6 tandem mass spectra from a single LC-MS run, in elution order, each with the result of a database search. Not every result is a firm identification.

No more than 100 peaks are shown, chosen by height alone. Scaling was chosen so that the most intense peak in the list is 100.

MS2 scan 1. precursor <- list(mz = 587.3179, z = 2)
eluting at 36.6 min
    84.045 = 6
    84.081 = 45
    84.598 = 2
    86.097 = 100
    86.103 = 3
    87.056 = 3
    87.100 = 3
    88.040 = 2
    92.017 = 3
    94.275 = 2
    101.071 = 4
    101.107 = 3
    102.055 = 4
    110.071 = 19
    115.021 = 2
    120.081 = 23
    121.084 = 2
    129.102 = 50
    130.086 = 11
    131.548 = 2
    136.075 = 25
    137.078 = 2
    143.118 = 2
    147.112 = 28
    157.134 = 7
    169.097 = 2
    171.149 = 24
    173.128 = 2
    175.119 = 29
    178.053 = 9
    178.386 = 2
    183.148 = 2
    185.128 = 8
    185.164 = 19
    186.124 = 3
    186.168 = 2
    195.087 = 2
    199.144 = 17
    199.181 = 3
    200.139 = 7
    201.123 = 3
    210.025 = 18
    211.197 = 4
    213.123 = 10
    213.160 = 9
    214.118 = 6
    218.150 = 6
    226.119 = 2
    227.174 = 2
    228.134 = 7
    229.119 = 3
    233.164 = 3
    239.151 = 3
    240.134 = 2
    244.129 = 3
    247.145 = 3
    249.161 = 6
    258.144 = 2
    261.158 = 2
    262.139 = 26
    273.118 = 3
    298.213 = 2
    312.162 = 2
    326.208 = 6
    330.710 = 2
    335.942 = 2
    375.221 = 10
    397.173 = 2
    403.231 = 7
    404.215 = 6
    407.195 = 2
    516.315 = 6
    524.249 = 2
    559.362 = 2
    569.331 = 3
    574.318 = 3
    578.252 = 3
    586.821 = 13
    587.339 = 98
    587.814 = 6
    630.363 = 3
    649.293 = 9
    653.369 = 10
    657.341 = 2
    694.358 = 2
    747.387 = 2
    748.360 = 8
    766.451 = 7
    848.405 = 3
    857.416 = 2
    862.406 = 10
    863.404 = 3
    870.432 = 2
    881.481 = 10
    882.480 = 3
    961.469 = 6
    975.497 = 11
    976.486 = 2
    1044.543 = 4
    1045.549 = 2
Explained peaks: y1+ +K 147.11, y2+ +A 218.15, y4+ +GE 404.22, y5+ +C(+71.04) 578.25, y6+ +A 649.29, y7+ +V 748.36, y8+ +N 862.41, y9+ +I 975.50, b2+ +VV 199.14, y1-H2O+ 129.10, y1-NH3+ 130.09, y2-H2O+ 200.14, y2-NH3+ 201.12, a2+ 171.15, imm(E-H2O) 84.05, imm(K-NH3) 84.08, imm(L/I) 86.10, imm(N) 87.06, imm(K) 101.11, imm(E) 102.06, imm(L/I) 13C 87.10, y8+ 13C 863.40
Match: VVINVAC(+71.04)GEAK, 0.90
PTMs: propionamide on C7; Formula: C50H88N14O16S; Mass error: -0.9 ppm; Matched intensity: 41%; Observed mass: 1172.621 Da; Order not shown by the fragments: G8-E9

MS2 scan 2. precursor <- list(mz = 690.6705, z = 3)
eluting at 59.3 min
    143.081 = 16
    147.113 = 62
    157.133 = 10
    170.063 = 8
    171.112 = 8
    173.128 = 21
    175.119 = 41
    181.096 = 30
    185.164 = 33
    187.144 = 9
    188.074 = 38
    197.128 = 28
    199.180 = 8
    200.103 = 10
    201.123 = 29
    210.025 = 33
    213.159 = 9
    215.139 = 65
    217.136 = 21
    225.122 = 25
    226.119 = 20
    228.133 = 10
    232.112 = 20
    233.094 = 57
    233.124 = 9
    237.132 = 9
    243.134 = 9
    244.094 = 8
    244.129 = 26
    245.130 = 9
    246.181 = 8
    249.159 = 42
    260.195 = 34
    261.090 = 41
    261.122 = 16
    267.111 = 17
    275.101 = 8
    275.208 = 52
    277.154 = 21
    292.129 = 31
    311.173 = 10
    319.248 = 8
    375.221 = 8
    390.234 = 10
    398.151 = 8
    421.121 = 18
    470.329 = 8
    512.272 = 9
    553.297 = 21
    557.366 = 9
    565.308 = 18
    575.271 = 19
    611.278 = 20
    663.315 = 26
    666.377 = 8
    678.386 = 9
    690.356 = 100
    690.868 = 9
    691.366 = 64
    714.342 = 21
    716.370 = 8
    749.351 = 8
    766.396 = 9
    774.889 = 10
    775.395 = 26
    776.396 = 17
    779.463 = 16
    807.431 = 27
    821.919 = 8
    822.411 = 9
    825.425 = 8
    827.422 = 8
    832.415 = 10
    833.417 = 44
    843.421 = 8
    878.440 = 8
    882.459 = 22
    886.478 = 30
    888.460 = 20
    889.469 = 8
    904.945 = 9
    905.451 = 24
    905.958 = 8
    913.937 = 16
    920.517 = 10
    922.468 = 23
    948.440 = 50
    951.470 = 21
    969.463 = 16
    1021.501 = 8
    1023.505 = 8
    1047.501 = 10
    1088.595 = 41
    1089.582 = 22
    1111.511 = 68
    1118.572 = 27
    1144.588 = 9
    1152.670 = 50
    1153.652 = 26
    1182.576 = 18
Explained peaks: y1+ +K 147.11, y2+ +K 275.21, y3+ +D 390.23, y4+ +Y 553.30, y4++ 277.15, y5+ +I 666.38, y6+ +L 779.46, y9+ +PYI 1152.67, y12++ +MEH 775.40, y14++ +C(+57.02)V 904.95, y15++ +E 969.46, b2+ +ME 261.09, b3+ +C(+57.02) 421.12, y12-H2O++ 766.40, a2+ 233.09, int(MEH) 398.15, y14++ 13C 905.45, y14++ 13C2 905.96
Match: MEC(+57.02)VMEHPYILIYDKK with an M+1 precursor, 0.99
PTMs: carbamidomethylation on C3; Formula: C93H145N21O26S3; Matched intensity: 22%; Observed mass: 2068.990 Da (M+1 peak); Order not shown by the fragments: M5-H7, P8-I10

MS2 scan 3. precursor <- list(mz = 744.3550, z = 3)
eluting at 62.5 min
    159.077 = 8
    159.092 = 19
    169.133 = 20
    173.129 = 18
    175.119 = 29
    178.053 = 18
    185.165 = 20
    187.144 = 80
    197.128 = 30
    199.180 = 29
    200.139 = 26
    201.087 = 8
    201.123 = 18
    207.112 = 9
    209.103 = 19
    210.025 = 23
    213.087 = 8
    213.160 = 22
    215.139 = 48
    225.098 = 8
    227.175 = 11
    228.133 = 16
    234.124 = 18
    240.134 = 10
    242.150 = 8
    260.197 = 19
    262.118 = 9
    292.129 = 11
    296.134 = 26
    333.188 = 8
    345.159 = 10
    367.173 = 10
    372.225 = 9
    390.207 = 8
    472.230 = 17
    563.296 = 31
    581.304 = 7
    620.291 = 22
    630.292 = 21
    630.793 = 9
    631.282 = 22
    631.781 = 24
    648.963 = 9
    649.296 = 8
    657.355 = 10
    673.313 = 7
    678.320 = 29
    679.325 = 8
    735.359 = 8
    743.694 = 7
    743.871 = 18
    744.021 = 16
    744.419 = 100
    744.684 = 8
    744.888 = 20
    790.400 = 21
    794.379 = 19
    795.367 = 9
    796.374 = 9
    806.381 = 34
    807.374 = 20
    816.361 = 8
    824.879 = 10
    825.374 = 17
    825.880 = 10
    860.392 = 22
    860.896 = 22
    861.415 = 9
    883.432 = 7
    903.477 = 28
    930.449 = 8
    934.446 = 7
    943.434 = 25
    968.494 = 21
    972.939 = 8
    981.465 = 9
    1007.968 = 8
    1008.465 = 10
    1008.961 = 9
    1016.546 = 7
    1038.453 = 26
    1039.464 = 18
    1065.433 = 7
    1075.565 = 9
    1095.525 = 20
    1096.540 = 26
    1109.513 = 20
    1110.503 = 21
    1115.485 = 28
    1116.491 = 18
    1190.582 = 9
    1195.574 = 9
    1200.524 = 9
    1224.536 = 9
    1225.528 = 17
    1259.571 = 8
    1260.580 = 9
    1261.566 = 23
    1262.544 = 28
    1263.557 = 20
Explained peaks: y1+ +R 175.12, y3+ +SA 333.19, y5+ +VM 563.30, y6+ +D 678.32, y7+ +Q 806.38, y8+ +H 943.43, y8++ 472.23, y10+ +GD 1115.49, y11+ +F 1262.54, y11++ 631.78, y14++ +LC(+57.02)I 824.88, y15++ +A 860.39, y18++ +ASH 1007.97, b2+ +TL 215.14, b6+ 581.30, y14-NH3++ 816.36, b2-H2O+ 197.13, b15-NH3++ 825.37, a2+ 187.14, int(ASH) 296.13, int(ALC(+57.02)) 345.16, int(ASHA) 367.17, y6+ 13C 679.33, b15-NH3++ 13C 825.88, y15++ 13C 860.90, y18++ 13C 1008.47, y18++ 13C2 1008.96, y10+ 13C 1116.49, y11+ 13C 1263.56
Match: TLASHALC(+57.02)IFGDHQDVMSAR with an M+2 precursor, 0.99
PTMs: carbamidomethylation on C8; Formula: C94H149N29O30S2; Matched intensity: 36%; Observed mass: 2230.043 Da (M+2 peak); Order not shown by the fragments: T1-L2, A3-H5, L7-I9, G11-D12, V16-M17, S18-A19

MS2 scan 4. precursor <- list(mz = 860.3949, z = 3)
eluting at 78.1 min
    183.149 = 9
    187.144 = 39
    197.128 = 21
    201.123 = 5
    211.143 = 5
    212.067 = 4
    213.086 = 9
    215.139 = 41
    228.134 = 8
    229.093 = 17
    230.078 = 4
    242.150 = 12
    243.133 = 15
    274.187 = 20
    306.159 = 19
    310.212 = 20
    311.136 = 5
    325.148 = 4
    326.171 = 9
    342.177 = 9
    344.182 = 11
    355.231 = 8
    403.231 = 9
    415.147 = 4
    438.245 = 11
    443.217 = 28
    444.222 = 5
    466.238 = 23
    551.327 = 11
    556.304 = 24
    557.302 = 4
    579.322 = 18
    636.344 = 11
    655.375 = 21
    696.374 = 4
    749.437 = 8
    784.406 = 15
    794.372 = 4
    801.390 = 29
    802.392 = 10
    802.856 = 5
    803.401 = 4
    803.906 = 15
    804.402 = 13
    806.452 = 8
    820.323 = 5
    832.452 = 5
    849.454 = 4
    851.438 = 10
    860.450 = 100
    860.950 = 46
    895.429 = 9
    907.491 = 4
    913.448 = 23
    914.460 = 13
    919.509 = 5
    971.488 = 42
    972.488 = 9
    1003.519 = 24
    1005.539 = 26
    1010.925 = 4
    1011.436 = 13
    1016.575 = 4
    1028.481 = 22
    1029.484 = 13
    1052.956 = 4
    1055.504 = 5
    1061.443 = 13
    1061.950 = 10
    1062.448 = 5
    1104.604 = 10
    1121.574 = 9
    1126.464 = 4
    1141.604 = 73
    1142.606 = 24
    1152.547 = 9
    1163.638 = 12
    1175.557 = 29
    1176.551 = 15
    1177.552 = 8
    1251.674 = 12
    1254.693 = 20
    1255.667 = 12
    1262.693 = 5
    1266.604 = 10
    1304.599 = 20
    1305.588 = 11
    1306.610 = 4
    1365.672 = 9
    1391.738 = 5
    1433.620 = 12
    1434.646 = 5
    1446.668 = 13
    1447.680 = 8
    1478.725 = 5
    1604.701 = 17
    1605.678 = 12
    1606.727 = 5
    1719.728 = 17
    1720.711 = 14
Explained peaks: y2+ +MR 306.16, y3+ +H 443.22, y4+ +L 556.30, y5+ +V 655.38, y6+ +E 784.41, y7+ +E 913.45, y8+ +D 1028.48, y9+ +F 1175.56, y10+ +E 1304.60, y11+ +E 1433.62, y13+ +GN 1604.70, y13++ 802.86, y14+ +D 1719.73, y17++ +SDV 1010.93, y18++ +T 1061.44, b2+ +IT 215.14, y7-H2O+ 895.43, y18-NH3++ 1052.96, b2-H2O+ 197.13, b3-H2O+ 310.21, a2+ 187.14, int(TLE-H2O) 326.17, int(TLE) 344.18, y3+ 13C 444.22, y7+ 13C 914.46, y17++ 13C 1011.44, y8+ 13C 1029.48, y18++ 13C 1061.95, y18++ 13C2 1062.45, y9+ 13C 1176.55, y9+ 13C2 1177.55
Match: ITLETSDVDGNEEFDEEVLHMR with an M+1 precursor, 0.99
PTMs: none; Formula: C108H168N28O43S; Matched intensity: 36%; Observed mass: 2578.163 Da (M+1 peak); Order not shown by the fragments: I1-T2, L3-E4, S6-V8, G10-N11, M21-R22

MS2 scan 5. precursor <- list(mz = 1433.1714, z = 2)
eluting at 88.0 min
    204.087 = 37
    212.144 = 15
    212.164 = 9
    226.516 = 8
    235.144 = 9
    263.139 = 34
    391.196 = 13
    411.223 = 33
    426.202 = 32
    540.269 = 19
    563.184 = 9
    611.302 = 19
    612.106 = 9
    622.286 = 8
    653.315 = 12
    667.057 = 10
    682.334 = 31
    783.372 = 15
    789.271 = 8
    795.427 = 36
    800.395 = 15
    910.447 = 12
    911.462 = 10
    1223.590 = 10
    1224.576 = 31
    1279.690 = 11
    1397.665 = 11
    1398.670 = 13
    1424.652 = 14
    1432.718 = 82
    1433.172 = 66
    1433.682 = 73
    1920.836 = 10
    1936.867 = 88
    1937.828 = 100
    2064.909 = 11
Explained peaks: y3+ +YTK 411.22, y4+ +E 540.27, y5+ +A 611.30, y6+ +A 682.33, y7+ +L 795.43, y8+ +D 910.45, y10+ +WQ 1224.58, y16+ 1936.87, y17+ +K 2064.91, b2+ +VY 263.14, b3+ +Y 426.20, b5+ +LN 653.32, b6+ +F 800.40, b11+ 1397.67, b6-NH3+ 783.37, b7-NH3+ 911.46, b15-NH3+ 1937.83, a2+ 235.14, int(YLN) 391.20, b11+ 13C 1398.67
Match: VYYLNFKPEQDQDWQDLAAEYTK with an M+1 precursor, 0.60; alternatively VYYLNFKPEQDQ(+0.98)DWQDLAAEYTK, 0.20; alternatively VYYLNFKPEQ(+0.98)DQDWQDLAAEYTK, 0.15
The 1 Da shift has two readings: isotope or deamidation.
Observed mass: 2864.328 Da (M+1 peak)

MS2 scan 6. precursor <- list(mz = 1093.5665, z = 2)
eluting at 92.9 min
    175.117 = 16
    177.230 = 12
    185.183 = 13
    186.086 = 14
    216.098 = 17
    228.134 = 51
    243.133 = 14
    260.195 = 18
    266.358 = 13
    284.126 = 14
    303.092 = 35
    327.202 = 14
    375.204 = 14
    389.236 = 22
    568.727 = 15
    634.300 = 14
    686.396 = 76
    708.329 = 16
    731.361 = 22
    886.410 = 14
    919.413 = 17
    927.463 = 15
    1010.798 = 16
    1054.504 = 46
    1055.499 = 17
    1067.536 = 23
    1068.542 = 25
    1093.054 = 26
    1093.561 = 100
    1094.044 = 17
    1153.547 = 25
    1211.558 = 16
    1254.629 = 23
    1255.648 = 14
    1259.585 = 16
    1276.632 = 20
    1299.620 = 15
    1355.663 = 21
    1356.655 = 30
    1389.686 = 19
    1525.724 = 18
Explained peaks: y2+ +IK 260.20, y3+ +E 389.24, y9+ 1054.50, y11+ +TV 1254.63, y12+ +T 1355.66, b3+ +GGI 228.13, b4+ +V 327.20, b8+ 731.36, prec++ 1093.05, y9+ 13C 1055.50, prec++ 13C 1093.56, y12+ 13C 1356.66
Match: GGIVFADAVTTVSNTYAEEIK with an M+1 precursor, 0.90
PTMs: none; Formula: C97H153N23O34; Matched intensity: 41%; Observed mass: 2185.118 Da (M+1 peak); Order not shown by the fragments: G1-I3, F5-A8, T11-V12, S13-E18, I20-K21

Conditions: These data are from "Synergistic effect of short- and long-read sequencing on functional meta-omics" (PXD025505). Sample conditions: organism: human gut metagenome; material: feces; clinical group: healthy; extract: protein fraction from sequential DNA/RNA/protein extraction, in-gel tryptic digest. Digested with trypsin. Measurements were performed with Q Exactive HF as the instrument.